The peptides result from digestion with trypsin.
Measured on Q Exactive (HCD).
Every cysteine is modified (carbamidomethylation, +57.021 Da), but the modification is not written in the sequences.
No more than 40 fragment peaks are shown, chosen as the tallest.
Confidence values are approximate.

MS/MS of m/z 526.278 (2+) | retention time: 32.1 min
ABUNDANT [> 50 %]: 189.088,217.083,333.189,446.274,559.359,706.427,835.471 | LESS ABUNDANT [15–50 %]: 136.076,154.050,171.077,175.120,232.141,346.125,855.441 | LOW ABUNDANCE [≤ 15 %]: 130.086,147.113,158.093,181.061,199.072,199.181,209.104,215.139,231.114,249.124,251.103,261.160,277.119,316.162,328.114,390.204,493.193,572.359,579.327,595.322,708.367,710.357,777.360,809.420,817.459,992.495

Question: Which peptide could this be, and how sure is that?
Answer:
  SEEFLITGR (confidence 99%)

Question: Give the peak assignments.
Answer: 158.093 is y1-NH3, 175.120 is y1, 189.088 is a2, 199.072 is b2-H2O, 215.139 is int IT, 217.083 is b2, 232.141 is y2, 249.124 is int EF-CO, 261.160 is int FL, 277.119 is int EF, 316.162 is y3-NH3, 328.114 is b3-H2O, 333.189 is y3, 346.125 is b3, 390.204 is int EFL, 446.274 is y4, 493.193 is b4, 559.359 is y5, 706.427 is y6, 817.459 is y7-H2O, 835.471 is y7

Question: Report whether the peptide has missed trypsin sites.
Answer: None present.

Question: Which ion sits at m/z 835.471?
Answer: The peak at m/z 835.471 belongs to y7, i.e. the last 7 residues (EFLITGR), charge 1+.

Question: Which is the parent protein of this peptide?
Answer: Metalloproteinase inhibitor 1 (Timp1, P12032), residues 104 to 112.

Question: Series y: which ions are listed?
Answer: y1, y2, y3, y4, y5, y6 and y7.